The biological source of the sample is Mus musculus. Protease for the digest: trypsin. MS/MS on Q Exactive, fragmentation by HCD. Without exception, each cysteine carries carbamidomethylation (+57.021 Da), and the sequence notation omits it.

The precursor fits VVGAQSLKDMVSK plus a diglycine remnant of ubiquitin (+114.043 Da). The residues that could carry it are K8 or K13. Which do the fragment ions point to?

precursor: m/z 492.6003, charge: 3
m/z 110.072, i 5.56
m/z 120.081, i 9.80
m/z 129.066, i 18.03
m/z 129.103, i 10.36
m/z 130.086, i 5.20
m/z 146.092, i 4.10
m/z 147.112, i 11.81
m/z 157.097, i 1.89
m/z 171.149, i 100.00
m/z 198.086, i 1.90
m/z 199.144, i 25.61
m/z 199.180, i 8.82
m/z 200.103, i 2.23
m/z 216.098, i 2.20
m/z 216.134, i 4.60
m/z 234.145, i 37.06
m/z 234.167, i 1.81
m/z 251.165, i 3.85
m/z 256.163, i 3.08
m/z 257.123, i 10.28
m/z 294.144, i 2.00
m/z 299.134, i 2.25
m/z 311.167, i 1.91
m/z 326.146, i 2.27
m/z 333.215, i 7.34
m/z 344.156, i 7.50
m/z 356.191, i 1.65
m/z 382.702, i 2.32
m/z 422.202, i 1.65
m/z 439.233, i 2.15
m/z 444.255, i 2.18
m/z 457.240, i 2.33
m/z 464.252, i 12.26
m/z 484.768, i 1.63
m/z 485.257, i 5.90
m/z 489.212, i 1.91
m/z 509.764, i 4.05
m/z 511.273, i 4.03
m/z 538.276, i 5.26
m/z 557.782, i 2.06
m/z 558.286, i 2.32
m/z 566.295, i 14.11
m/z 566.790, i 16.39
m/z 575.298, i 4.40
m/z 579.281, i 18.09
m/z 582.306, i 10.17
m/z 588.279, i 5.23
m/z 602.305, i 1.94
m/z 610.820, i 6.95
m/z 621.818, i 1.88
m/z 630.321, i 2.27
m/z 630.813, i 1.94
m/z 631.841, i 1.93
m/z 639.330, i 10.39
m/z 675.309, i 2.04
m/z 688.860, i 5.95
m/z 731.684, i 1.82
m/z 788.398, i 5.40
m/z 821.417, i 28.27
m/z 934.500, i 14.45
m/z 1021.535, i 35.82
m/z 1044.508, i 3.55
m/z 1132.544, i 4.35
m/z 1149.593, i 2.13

Site: K8. Peptide: VVGAQSLK(gg)DMVSK. y2 at 234.145, y4 at 464.252 and y5 at 579.281 can be explained by K8 but not by K13.

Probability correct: 0.99
Peak identities: 147.112 is y1, 234.145 is y2, 333.215 is y3, 464.252 is y4, 579.281 is y5, 821.417 is y6, 934.500 is y7, 1021.535 is y8, 511.273 is y8++, 1149.593 is y9, 575.298 is y9++, 610.820 is y10++, 639.330 is y11++, 688.860 is y12++, 199.144 is b2, 256.163 is b3, 129.103 is y1-H2O, 130.086 is y1-NH3, 216.134 is y2-H2O, 566.295 is y9-H2O++, 566.790 is y9-NH3++, 602.305 is y10-NH3++, 630.321 is y11-H2O++, 630.813 is y11-NH3++, 171.149 is a2, 129.066 is int. GA, 157.097 is int. VG, 198.086 is int. QS-H2O, 200.103 is int. AQ, 216.098 is int. QS, 257.123 is int. GAQ, 344.156 is int. GAQS, 356.191 is int. VGAQ, 489.212 is int. K(gg)DM, 558.286 is int. SLK(gg)D, 588.279 is int. K(gg)DMV